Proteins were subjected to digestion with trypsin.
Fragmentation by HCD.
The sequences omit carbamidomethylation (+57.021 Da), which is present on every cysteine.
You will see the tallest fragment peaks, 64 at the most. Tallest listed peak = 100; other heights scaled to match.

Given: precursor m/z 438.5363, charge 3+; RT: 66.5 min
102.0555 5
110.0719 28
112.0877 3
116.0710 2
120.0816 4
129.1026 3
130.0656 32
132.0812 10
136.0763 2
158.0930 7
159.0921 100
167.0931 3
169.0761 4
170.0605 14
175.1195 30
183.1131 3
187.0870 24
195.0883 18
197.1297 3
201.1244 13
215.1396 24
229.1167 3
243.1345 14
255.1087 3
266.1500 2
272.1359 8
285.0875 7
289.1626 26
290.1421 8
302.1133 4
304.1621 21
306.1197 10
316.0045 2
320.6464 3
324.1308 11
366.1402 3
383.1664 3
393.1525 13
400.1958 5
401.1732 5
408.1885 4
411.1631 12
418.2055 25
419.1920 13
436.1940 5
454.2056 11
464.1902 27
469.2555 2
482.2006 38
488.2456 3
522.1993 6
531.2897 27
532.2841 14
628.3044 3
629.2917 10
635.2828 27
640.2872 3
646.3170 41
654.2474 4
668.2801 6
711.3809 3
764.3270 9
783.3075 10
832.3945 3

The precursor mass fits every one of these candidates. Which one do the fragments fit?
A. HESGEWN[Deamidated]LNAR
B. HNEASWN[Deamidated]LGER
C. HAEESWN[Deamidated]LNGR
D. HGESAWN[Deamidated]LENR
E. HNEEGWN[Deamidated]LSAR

The answer is HGESAWN[Deamidated]LENR, option D. The number of matched b and y ions is 2 for A, 2 for B, 1 for C, 13 for D and 1 for E.

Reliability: 99%
What each peak is: E immonium 102.06, H immonium 110.07, R-NH3 immonium 112.09, y1-NH3 158.09, W immonium 159.09, a2 167.09, y1 175.12, b2 195.09, internal N[Deamidated]L-CO 201.12, internal LE-CO 215.14, internal N[Deamidated]L 229.12, internal LE 243.13, y4²⁺ 266.15, y2-NH3 272.14, y2 289.16, internal WN[Deamidated] 302.11, b3-H2O 306.12, b3 324.13, a4 383.17, b4-H2O 393.15, y3-H2O 400.20, y6-NH3²⁺ 408.19, b4 411.16, y3 418.21, a5 454.21, b5-H2O 464.19, b5 482.20, y4 531.29, y5-H2O 628.30, y5-NH3 629.29, a6 640.29, y5 646.32, b6 668.28, b7 783.31, y6 832.39